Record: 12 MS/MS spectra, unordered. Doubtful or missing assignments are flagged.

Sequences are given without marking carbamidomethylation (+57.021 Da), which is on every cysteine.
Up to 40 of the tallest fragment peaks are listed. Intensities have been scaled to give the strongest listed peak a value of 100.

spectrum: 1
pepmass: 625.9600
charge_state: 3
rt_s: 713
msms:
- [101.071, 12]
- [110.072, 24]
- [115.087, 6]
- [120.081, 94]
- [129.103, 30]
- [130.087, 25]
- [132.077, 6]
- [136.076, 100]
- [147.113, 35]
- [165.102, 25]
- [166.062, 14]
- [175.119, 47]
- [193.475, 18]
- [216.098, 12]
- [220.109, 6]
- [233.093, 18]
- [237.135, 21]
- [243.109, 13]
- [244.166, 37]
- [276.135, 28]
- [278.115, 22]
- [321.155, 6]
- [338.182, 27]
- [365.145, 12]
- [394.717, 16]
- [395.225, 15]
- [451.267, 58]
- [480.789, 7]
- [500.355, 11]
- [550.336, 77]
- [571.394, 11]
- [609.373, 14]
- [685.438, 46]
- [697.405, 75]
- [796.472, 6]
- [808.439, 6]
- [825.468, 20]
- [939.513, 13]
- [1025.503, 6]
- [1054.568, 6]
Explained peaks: y1 +R (175.12); y2 +Y (338.18); y3 +L (451.27); y4 +V (550.34); y5 +F (697.41); y6 +Q (825.47); y7 +N (939.51); b2 +YN (278.12); b3 +S (365.15); y2-NH3 (321.16); y6-NH3 (808.44); internal SQ (216.10); internal NQ (243.11); internal QF (276.14); immonium Q (101.07); immonium F (120.08); immonium Y (136.08)
Suggested sequence: YNSQN[Deamidated]QSNNQFVLYR [tentative, 40%]; alternatively YNSQNQ[Deamidated]SNNQFVLYR [speculative, 20%]; alternatively YNSQNQSN[Deamidated]NQFVLYR [speculative, 20%]; alternatively YNSQ[Deamidated]NQSNNQFVLYR [speculative, 15%]
The doubt is over which residue is modified.
Protein's organism: Homo sapiens

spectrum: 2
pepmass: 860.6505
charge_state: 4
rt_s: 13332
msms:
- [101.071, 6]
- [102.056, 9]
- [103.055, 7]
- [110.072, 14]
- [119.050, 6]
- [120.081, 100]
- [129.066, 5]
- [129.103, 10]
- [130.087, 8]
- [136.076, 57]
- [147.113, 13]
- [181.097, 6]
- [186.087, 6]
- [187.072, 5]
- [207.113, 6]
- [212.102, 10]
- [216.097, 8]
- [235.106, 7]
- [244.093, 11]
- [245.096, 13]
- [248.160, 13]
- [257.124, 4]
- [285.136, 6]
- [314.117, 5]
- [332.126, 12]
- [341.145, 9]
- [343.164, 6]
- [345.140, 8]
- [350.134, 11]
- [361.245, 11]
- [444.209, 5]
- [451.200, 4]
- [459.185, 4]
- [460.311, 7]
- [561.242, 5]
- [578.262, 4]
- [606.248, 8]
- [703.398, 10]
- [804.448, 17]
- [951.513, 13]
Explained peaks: y1 +K (147.11); y2 +T (248.16); y3 +L (361.25); y4 +V (460.31); y6 +NE (703.40); y7 +T (804.45); y8 +F (951.51); b2 +FS (235.11); b3 +D (350.13); b6 +AGQ (606.25); y1-H2O (129.10); y1-NH3 (130.09); b3-H2O (332.13); a2 (207.11); internal AG (129.07); internal GQ (186.09); internal DA (187.07); internal PN (212.10); internal TN (216.10); internal NE (244.09); internal PM[Oxidation] (245.10); internal AGQ (257.12); internal FH (285.14); internal EPN (341.15); internal NEV (343.16); internal TNE (345.14); internal TNEV (444.21); internal EFHF (561.24); internal PM[Oxidation]SFV (578.26); immonium Q (101.07); immonium E (102.06); immonium H (110.07); immonium F (120.08); immonium Y (136.08)
Suggested sequence: FSDAGQPM[Oxidation]SFVLEFHFEPNEYFTNEVLTK [good, 90%]
Calculated mass: 3438.5755 Da
Cleavages seen: 10 of 28
Protein's organism: Homo sapiens

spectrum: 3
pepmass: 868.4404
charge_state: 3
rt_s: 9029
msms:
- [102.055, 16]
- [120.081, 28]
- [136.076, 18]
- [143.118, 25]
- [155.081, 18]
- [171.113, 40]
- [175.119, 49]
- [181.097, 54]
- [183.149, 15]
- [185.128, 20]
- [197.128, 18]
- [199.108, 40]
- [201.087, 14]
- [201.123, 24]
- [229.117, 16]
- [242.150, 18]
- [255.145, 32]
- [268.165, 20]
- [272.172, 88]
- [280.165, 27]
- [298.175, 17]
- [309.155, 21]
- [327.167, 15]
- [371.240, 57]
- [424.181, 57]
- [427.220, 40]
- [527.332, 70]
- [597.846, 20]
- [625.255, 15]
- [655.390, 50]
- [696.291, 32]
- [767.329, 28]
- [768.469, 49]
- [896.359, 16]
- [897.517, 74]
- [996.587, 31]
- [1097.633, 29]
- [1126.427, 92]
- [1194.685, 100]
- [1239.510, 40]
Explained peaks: y1 +R (175.12); y2 +P (272.17); y3 +V (371.24); y5 +GV (527.33); y6 +Q (655.39); y7 +L (768.47); y8 +E (897.52); y9 +V (996.59); y10 +T (1097.63); y11 +P (1194.69); y11 2+ (597.85); b2 +AV (171.11); b3 +P (268.17); y2-NH3 (255.15); a2 (143.12); internal PT-H2O (181.10); internal VP (197.13); internal PT (199.11); internal AE (201.09); internal TV (201.12); internal DL (229.12); internal LQ (242.15); internal PTV-H2O (280.17); internal PTV (298.18); internal PPN (309.16); internal DLPT (427.22); internal PPNNSN[Deamidated] (625.26); immonium E (102.06)
Suggested sequence: AVPPNNSN[Deamidated]AAEDDLPTVELQGVVPR [speculative, 30%]; alternatively AVPPN[Deamidated]NSNAAEDDLPTVELQGVVPR [speculative, 30%]; alternatively AVPPNN[Deamidated]SNAAEDDLPTVELQGVVPR [speculative, 25%]; alternatively AVPPNNSNAAEDDLPTVELQGVVPR isolated at M+1 [speculative, 10%]
Protein's organism: Homo sapiens

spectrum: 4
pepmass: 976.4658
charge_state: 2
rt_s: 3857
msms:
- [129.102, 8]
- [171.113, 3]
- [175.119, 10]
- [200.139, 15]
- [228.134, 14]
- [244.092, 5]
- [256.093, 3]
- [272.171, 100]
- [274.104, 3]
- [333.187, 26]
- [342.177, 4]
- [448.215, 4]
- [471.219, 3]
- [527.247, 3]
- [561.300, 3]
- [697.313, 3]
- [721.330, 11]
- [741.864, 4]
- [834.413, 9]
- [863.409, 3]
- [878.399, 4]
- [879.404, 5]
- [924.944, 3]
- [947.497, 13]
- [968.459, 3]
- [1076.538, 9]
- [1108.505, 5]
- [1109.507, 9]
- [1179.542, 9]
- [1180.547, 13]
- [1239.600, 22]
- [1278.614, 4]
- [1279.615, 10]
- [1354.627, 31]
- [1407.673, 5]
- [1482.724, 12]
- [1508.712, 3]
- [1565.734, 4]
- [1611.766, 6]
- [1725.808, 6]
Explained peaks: y1 +R (175.12); y2 +P (272.17); y7 (878.40); y9 +MV (1108.51); y10 +A (1179.54); y11 +V (1278.61); b2 +IG (171.11); b6-H2O (527.25); internal GTD-H2O (256.09); internal GTD (274.10); y7 13C (879.40); y9 13C (1109.51); y10 13C (1180.55); y11 13C (1279.62)
Suggested sequence: IGTDGTQVAMVQFTDDPR isolated at M+1 [tentative, 55%]; alternatively IGTDGTQ[Deamidated]VAMVQFTDDPR [speculative, 30%]
The 1 Da shift has two readings: isotope or deamidation.
Protein's organism: Homo sapiens

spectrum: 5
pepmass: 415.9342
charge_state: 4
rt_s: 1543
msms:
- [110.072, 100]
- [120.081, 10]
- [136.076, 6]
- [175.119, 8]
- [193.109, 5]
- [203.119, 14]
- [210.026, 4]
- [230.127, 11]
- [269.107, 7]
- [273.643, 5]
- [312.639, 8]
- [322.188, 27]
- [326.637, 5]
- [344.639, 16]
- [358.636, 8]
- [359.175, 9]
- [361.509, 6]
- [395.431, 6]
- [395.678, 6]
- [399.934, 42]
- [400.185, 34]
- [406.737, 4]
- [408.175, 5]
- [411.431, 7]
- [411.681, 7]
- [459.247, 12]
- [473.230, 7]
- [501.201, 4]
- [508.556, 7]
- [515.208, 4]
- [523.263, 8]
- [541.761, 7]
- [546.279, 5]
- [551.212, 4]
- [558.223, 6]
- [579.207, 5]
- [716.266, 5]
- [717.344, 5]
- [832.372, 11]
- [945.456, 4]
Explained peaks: y1 +R (175.12); y2 +F (322.19); y3 +H (459.25); y3 2+ (230.13); y4 +S (546.28); y4 2+ (273.64); y6 +GN (717.34); y6 2+ (359.18); y7 +D (832.37); y8 +L (945.46); y8 2+ (473.23); y9 2+ +H (541.76); y9 3+ (361.51); y12 3+ +MM[Oxidation]Y (508.56); b2 +HM (269.11); b4 +M[Oxidation]Y (579.21); b5 +H (716.27); b5 2+ (358.64); b8 2+ +LDG (501.20); b9 2+ +N (558.22); y7-NH3 2+ (408.18); b4-CH4SO (515.21); a4 (551.21); precursor-CH4SO 4+ (399.93); precursor-H2O 4+ (411.43); precursor-NH3 4+ (411.68); internal LDGN (400.19); immonium H (110.07); immonium F (120.08); immonium Y (136.08)
Suggested sequence: HMM[Oxidation]YHLDGNSHFR [good, 95%]
Calculated mass: 1659.7035 Da
Cleavages seen: 11 of 12
Protein's organism: Homo sapiens

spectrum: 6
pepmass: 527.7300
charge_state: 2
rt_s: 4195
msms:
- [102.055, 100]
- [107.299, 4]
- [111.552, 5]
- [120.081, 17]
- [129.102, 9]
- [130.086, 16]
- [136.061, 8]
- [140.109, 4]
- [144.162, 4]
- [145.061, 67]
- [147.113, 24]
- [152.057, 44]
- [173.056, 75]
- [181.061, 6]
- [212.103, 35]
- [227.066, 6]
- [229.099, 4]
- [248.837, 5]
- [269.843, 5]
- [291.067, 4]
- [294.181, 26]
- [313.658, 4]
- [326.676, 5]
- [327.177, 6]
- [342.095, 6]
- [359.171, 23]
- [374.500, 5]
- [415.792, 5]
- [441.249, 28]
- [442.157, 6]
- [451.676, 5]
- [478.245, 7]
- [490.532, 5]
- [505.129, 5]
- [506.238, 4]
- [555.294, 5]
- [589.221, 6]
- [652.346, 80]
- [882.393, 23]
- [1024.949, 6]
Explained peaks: y1 +K (147.11); y2 +F (294.18); y3 +F (441.25); y4 +N (555.29); y5 +P (652.35); y5 2+ (326.68); y7 +DD (882.39); b1 +[Carbamyl]-E (173.06); y1-H2O (129.10); y1-NH3 (130.09); a1 (145.06); internal PN (212.10); internal PNF (359.17); internal DDPN (442.16); internal PNFF (506.24); immonium E (102.06); immonium F (120.08)
Suggested sequence: [Carbamyl]-EDDPNFFK [firm, 99%]
Calculated mass: 1053.4403 Da
Cleavages seen: 6 of 7

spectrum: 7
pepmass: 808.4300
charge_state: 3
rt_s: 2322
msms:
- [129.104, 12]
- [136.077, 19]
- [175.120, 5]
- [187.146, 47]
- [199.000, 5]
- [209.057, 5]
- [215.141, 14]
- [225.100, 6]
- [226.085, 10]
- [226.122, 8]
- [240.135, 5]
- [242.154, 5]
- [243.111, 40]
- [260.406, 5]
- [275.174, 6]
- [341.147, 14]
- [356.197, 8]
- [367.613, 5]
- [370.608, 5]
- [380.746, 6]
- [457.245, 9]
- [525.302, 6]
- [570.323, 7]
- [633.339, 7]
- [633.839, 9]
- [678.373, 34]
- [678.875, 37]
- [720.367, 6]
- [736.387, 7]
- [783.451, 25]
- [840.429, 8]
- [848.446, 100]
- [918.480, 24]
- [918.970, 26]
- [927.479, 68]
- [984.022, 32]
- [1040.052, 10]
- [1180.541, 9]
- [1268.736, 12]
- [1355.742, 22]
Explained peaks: y2 +QK (275.17); y11 (1355.74); y11 2+ (678.37); y14 2+ +PQD (848.45); y16 2+ +GT (927.48); y17 2+ +L (984.02); b2 +TL (215.14); b4 +NQ (457.25); y1-H2O (129.10); y16-H2O 2+ (918.48); y16-NH3 2+ (918.97); a2 (187.15); internal PQ (226.12); internal QL (242.15); internal NQ (243.11); internal PQD (341.15); internal LNQ (356.20); y11 2+ 13C (678.88)
Suggested sequence: TLNQLGTPQDSPELRQQLQ[Deamidated]QK [speculative, 30%]; alternatively TLNQLGTPQDSPELRQ[Deamidated]QLQQK [speculative, 30%]; alternatively TLNQLGTPQDSPELRQQ[Deamidated]LQQK [speculative, 25%]
The doubt is over which residue is modified.
Protein's organism: Homo sapiens

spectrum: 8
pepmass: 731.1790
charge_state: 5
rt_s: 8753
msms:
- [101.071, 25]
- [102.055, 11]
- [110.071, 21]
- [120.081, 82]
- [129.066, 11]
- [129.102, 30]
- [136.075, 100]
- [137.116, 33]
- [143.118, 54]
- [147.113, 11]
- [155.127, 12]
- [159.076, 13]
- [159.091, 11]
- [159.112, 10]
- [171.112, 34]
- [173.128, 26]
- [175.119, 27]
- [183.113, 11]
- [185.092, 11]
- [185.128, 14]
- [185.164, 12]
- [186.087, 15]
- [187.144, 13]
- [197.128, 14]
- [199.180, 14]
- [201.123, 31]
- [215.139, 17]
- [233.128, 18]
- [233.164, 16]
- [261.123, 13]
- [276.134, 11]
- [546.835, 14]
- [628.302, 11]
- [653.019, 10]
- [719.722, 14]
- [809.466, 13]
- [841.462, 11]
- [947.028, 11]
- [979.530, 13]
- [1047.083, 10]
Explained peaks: y1 +R (175.12); y9 2+ (546.84); y14 2+ (841.46); y16 3+ +FQ (653.02); y18 3+ +SL (719.72); b2 +AV (171.11); y14-CH4SO 2+ (809.47); a2 (143.12); internal TG (159.08); internal VT-CO (173.13); internal VT-H2O (183.11); internal GQ (186.09); internal VT (201.12); internal PY-CO (233.13); internal PY (261.12); internal FQ (276.13); immonium Q (101.07); immonium E (102.06); immonium H (110.07); immonium F (120.08); immonium Y (136.08)
Suggested sequence: AVTGYTDPYTGQQISLFQAM[Oxidation]QKDLIVREHGIR [tentative, 60%]

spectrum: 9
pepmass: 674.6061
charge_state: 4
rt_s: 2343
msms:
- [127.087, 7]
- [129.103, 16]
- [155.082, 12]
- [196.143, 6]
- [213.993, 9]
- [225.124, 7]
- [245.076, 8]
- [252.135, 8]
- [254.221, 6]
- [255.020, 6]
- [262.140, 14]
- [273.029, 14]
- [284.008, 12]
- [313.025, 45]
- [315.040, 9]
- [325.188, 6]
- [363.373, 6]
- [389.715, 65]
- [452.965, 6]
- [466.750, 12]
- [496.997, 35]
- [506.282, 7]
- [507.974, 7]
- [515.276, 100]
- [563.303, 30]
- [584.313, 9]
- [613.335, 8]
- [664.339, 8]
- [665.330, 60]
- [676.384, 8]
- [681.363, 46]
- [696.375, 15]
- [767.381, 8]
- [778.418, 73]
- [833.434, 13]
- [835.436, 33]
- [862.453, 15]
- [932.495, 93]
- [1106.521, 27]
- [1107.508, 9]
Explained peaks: y6 (584.31); y7 +P (681.36); y8 +P (778.42); y8 2+ (389.72); y9 +G (835.44); y10 +P (932.50); y10 2+ (466.75); y11 2+ +P (515.28); b6 (613.34); b17 2+ (833.43); y7-NH3 (664.34); y11-H2O 2+ (506.28); b3-H2O 2+ (127.09); b4-NH3 (325.19); b14-NH3 2+ (696.38); internal GP (155.08); internal GPP (252.14)
Suggested sequence: AKAADRLPNLSSPSAEGPPGPPSGPAPR isolated at M+1 [good, 90%]
Calculated mass: 2693.3885 Da
Cleavages seen: 7 of 27
Protein's organism: Homo sapiens

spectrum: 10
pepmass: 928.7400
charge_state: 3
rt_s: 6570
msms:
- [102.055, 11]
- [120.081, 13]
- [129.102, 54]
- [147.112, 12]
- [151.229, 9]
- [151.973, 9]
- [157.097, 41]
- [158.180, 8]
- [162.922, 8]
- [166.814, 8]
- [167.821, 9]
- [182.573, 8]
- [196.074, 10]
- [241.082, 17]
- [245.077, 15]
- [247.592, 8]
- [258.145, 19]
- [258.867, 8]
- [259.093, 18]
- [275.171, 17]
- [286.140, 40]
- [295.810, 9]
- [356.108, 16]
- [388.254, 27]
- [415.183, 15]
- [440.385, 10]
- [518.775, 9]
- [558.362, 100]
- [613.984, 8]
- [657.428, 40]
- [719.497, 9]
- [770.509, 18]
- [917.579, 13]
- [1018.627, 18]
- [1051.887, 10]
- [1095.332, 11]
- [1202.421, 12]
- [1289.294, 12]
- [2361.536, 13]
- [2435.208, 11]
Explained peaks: y1 +K (147.11); y2 +Q (275.17); y3 +I (388.25); y5 +GL (558.36); y6 +V (657.43); y7 +L (770.51); y8 +F (917.58); y9 +T (1018.63); b1 +[Carbamyl]-L (157.10); b2 +E (286.14); b3 +E (415.18); a1 (129.10); a2 (258.15); internal EE-H2O (241.08); internal ED (245.08); internal EE (259.09); immonium E (102.06); immonium F (120.08)
Suggested sequence: [Carbamyl]-LEEEDEDEEDGESGCTFLVGLIQK [good, 90%]
Calculated mass: 2783.1967 Da
Cleavages seen: 11 of 23
Protein's organism: Homo sapiens

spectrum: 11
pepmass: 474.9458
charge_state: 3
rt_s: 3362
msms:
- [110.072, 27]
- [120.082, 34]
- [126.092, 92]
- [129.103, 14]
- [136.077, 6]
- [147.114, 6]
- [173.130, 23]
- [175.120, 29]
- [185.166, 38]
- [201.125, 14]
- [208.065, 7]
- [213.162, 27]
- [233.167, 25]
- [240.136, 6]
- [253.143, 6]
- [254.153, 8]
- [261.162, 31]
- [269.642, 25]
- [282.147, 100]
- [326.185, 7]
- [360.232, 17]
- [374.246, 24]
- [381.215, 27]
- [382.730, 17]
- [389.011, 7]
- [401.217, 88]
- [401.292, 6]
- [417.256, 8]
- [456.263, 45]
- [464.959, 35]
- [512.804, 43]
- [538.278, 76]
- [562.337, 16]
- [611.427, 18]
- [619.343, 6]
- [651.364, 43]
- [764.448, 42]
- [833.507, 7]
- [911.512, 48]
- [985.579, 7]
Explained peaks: y1 +R (175.12); y3 +PE (401.22); y4 +H (538.28); y4 2+ (269.64); y5 +L (651.36); y5 2+ (326.19); y6 +L (764.45); y6 2+ (382.73); y7 +F (911.51); y7 2+ (456.26); y8 2+ +L (512.80); y9 2+ +V (562.34); b2-H2O (282.15); b3-H2O (381.22); internal VL-CO (185.17); internal VL (213.16); internal LF-CO (233.17); internal LF (261.16); internal VLF (360.23); internal LFL (374.25); immonium H (110.07); immonium F (120.08)
Suggested sequence: [Acetyl]-EKVLFLLHPER [good, 95%]
Calculated mass: 1421.8031 Da
Cleavages seen: 8 of 10
Protein's organism: Homo sapiens

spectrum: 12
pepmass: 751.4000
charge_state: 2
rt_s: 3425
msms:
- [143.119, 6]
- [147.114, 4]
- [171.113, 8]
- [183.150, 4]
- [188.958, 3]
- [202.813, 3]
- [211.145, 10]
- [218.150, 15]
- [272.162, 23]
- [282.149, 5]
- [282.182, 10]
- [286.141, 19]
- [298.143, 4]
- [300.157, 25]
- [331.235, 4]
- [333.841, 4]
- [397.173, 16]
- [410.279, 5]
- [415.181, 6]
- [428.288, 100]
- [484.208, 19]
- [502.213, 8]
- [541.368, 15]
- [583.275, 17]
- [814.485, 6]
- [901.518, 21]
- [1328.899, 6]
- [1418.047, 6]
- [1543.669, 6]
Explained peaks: y1 +K (147.11); y2 +A (218.15); y3 +L (331.24); y4 +P (428.29); y5 +L (541.37); y7 +SW (814.49); y8 +S (901.52); b3 +[Acetyl]-SGL (300.16); b4 +D (415.18); b5 +S (502.21); y4-H2O (410.28); b3-H2O (282.15); b4-H2O (397.17); b5-H2O (484.21); b6-H2O (583.28); a3 (272.16); internal GL-CO (143.12); internal GL (171.11); internal LP-CO (183.15); internal LP (211.15); internal PLA (282.18); internal GLD (286.14)
Suggested sequence: [Acetyl]-SGLDSVSSWLPLAK [firm, 99%]
Calculated mass: 1500.7824 Da
Cleavages seen: 10 of 13
Protein's organism: Homo sapiens

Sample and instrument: In terms of species, the sample is from Homo sapiens. Protease used: trypsin. The experiment used HCD for fragmentation.